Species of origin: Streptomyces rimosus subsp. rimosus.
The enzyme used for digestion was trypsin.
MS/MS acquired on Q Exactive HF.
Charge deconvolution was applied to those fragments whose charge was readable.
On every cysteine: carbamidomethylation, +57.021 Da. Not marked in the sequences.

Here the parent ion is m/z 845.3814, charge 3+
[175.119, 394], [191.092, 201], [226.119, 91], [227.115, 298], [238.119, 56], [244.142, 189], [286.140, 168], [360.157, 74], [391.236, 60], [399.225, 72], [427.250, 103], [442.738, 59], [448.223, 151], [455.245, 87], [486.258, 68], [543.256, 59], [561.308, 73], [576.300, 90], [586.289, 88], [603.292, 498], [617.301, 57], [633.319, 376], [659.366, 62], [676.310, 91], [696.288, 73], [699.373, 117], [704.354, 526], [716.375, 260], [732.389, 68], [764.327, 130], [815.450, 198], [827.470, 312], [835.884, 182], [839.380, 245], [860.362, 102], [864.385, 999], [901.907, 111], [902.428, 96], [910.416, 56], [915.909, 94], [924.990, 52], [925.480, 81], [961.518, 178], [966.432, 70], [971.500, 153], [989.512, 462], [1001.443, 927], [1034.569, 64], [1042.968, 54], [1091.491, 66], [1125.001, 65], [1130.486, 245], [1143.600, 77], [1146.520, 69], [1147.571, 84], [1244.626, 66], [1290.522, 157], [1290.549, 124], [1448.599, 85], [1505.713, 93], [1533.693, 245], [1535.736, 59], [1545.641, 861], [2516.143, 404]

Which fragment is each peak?
y1 175.119
b2-NH3 227.115
b2 244.142
int. PFD 360.157
b7-H2O++ 399.225
b8-H2O++ 442.738
b9-H2O++ 486.258
y5 576.300
b5 603.292
y6 633.319
y12++ 696.288
y7 704.354
b6 716.375
y14-H2O++ 764.327
b7 815.450
b15++ 835.884
precursor-H2O+++ 839.380
y16++ 860.362
y8 864.385
b16++ 915.909
a9 961.518
y18++ 966.432
b9-H2O 971.500
b9 989.512
y9 1001.443
y10 1130.486
b11 1143.600
b12 1244.626
y11 1290.522
y13 1448.599
a14 1505.713
b14 1533.693
y14 1545.641

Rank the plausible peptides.
1. SRPFDLVSSPGTCEHCAGGCAIR: 0.99

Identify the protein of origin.
NADH-quinone oxidoreductase (nqo5, A0ABY3Z3B9), residues 233 to 255.

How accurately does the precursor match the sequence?
Referenced to the computed m/z of 845.3826, the error is -1.4 ppm.

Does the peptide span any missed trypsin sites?
Missed sites: 0.

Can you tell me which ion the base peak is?
What appears at m/z 864.385 is y8, namely the last 8 residues (CAGGCAIR), charge 1+.